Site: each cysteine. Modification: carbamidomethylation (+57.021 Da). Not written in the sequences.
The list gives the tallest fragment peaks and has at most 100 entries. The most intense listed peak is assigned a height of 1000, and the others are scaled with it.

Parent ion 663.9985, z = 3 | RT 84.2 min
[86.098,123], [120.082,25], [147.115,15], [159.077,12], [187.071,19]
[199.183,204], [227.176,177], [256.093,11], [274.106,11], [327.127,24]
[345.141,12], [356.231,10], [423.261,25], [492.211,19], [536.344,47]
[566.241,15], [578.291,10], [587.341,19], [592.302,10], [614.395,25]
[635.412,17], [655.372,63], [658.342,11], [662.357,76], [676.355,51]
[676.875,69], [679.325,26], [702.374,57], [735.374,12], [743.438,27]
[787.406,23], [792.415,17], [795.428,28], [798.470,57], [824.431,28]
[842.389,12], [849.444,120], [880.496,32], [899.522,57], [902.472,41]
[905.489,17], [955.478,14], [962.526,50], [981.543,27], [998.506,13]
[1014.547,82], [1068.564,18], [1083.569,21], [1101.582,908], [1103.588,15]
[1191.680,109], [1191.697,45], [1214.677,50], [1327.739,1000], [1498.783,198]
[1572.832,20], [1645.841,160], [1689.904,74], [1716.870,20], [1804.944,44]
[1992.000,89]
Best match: ADSAFFCPLTHEGVLAVR
Confidence: 0.99
Close rivals: nothing close
Formula: C89H136N24O26S; Calculated monoisotopic mass: 1988.9778 Da; Error: -2.1 ppm; Matched intensity: 21%; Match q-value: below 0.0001
Ions assigned:
imm. L/I	86.098
imm. F	120.082
a2	159.077
b2	187.071
b3-H2O	256.093
b3	274.106
b4-H2O	327.127
b4	345.141
b5	492.211
int(PLTHE)	578.291
y11-H2O++	587.341
y6	614.395
y12++	676.355
y7	743.438
y8	880.496
y16++	902.472
y9	981.543
y11	1191.680
y13	1498.783
y14	1645.841
y15	1716.870
Likely also present: LLSDTYVLYLK (2+), giving b2 227.176, y3 423.261, y4 536.344, y5 635.412, b7 792.415, y6 798.470, y7 899.522, b8 905.489, y8 1014.547, b9 1068.564, y9 1101.582

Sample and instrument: Taxon: Pseudomonas fluorescens. Experimental condition: material: cells; medium: BHI broth; time: 24 h growth; extract: whole-cell lysate, tryptic digest. Proteins were digested with trypsin. Spectra from TripleTOF 6600.